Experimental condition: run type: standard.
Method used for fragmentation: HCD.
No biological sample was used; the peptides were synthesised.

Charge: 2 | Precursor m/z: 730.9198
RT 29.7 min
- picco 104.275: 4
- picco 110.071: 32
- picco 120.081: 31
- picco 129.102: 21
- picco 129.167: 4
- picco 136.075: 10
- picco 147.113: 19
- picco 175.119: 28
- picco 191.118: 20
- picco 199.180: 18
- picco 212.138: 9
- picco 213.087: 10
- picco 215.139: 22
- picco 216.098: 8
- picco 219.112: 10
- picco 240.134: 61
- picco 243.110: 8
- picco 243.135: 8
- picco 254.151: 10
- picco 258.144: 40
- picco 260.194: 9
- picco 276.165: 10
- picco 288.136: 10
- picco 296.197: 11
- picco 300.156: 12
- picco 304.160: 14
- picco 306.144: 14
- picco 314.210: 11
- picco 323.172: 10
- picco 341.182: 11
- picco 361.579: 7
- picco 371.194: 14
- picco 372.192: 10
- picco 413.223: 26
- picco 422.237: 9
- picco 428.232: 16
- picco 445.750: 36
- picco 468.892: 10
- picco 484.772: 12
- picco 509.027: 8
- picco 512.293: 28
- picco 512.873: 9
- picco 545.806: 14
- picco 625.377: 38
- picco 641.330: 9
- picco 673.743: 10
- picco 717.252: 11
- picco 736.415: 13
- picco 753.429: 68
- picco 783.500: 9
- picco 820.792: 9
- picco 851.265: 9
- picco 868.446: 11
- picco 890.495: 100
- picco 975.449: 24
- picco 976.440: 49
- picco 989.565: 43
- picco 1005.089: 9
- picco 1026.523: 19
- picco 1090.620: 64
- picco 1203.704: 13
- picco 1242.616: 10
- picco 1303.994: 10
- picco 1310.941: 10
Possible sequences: {"GSLLTVHQIVHTR": 0.99}
Formula: C64H109N21O18 | Calculated monoisotopic mass: 1459.8259 Da | Precursor mass error: -0.6 ppm | Backbone bonds with an ion: 10 of 12 | Stretches of unproven order: G1-L3
Peak labels:
* 890.495 = y7
* 753.429 = y6
* 1090.620 = y9
* 240.134 = b3-H2O
* 989.565 = y8
* 258.144 = b3
* 625.377 = y5
* 445.750 = y7^2
* 110.071 = immonium H
* 175.119 = y1
* 512.293 = y4
* 413.223 = y3
* 215.139 = int(LT)
* 545.806 = y9^2
* 736.415 = y6-NH3
* 1203.704 = y10
* 296.197 = int(SLL-H2O)
* 314.210 = int(SLL)
* 276.165 = y2